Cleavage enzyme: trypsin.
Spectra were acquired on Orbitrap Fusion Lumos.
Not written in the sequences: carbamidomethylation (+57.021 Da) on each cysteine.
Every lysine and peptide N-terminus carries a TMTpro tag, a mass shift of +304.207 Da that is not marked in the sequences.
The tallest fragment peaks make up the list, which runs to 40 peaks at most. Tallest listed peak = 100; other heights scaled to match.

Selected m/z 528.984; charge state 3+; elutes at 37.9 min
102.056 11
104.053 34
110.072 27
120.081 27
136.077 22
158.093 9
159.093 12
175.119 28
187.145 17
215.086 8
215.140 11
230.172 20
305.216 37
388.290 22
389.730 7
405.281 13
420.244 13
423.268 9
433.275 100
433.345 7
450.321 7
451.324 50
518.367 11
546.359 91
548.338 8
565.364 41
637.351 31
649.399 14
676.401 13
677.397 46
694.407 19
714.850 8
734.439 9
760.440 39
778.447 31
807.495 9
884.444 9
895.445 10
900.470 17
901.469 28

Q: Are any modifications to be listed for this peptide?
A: The answer is no.

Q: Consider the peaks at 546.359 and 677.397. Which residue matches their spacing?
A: Gap: 131.038 | Match: methionine (M) | Residue mass: 131.040

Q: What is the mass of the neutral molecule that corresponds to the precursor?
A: 1583.930 Da [(m/z − 1.00728) × 3].

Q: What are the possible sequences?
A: QLMTLENK - 0.99

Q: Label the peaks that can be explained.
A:
y1	451.324
y2	565.364
y3	694.407
y4	807.495
b1	433.275
b2	546.359
b3	677.397
b4	778.447
y2-17	548.338
y3-18	676.401
b4-18	760.440
a1	405.281
a2	518.367
a3	649.399
internal-TL-28	187.145
internal-TL	215.140
E immonium	102.056
M immonium	104.053
tag ion	305.216

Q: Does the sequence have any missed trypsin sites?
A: No missed sites.